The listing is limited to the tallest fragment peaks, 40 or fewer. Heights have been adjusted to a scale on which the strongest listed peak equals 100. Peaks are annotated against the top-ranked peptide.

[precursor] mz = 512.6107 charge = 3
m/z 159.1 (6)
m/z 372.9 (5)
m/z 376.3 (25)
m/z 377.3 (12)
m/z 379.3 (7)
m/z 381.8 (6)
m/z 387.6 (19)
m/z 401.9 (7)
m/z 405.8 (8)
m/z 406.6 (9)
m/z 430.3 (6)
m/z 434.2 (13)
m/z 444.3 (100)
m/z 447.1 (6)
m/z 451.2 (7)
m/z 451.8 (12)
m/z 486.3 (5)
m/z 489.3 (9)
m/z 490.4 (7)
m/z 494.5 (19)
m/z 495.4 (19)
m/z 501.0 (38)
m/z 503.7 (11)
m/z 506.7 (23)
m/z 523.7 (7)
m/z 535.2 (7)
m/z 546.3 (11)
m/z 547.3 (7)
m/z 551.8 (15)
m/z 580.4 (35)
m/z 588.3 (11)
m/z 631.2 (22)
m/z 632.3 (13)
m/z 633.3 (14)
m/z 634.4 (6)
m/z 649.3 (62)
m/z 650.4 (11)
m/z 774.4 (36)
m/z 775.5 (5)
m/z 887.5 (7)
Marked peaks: b_5^2 (444.3), y_6 (649.3), b_6^2 (501.0), b_4 (774.4), y_10^2 or b_8^2 (580.4), prec-18^3 (506.7), b_9^2 or y_6-18 (631.2), b_7^2 (551.8), y_4 (434.2), y_6 isotope (650.4), b_3 (588.3), y_5 (535.2), b_5 (887.5), immonium W (159.1), y_7^2 (381.8), y_7-18^2 (372.9), b_4 isotope (775.5)
Interpretation: [TMT6plex]-FPNWINTGTTR
Confidence: high
Modified residues: a TMT 6/10/11-plex tag on the N-terminus | Chemical formula: C67[13C]4H107N18[15N]O19 | Precursor error: +0.5 ppm | Share of listed intensity explained: 62% | Cleavages seen: 5 of 10 | Organism: Paratrimastix pyriformis | Measured neutral mass: 1534.810 Da

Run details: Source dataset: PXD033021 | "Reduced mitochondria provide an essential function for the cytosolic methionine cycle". The material is from Paratrimastix pyriformis. Recorded for this sample: material: cells; tmt channels: differential centrifugation subcellular fractions (LOPIT). The protease here was trypsin. The spectra come from Orbitrap Fusion, and fragmentation was by CID. Fragment m/z values are accurate only to about 0.5.